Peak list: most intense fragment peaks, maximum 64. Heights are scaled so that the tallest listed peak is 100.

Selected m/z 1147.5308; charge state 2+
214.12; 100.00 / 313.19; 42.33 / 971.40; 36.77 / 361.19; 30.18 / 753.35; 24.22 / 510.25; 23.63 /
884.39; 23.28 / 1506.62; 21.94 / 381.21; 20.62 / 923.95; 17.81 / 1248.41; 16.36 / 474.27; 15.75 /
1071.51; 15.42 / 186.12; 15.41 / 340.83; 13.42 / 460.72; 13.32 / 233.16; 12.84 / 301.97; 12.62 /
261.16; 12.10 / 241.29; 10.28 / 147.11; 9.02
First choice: VNVFLTDMANFASMNEEYAK, fairly high, 90%
Bond coverage: 8 of 19
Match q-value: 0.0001
Species: Madurella mycetomatis
Neutral mass: 2293.047 Da
Ions assigned: y1+ at 147.11, a2+ at 186.12, b2+ at 214.12, FL-CO internal at 233.16, FL internal at 261.16, b3+ at 313.19, NVF internal at 361.19, y3+ at 381.21, NVFL internal at 474.27, y4+ at 510.25, y6+ at 753.35, y7+ at 884.39, y8+ at 971.40

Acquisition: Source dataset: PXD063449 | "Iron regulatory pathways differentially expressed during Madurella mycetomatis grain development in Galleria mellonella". Sample from Madurella mycetomatis. Recorded for this sample: strain: MM55; material: mycelia; treatment: iron limitation; time: 7 days; medium: iron-deplete yeast nitrogen base with glucose and glutamine, pH 6.5; extract: SDS lysate, FASP tryptic digest. Digestion enzyme: trypsin. For these measurements the instrument was Q Exactive and fragmentation was done by HCD.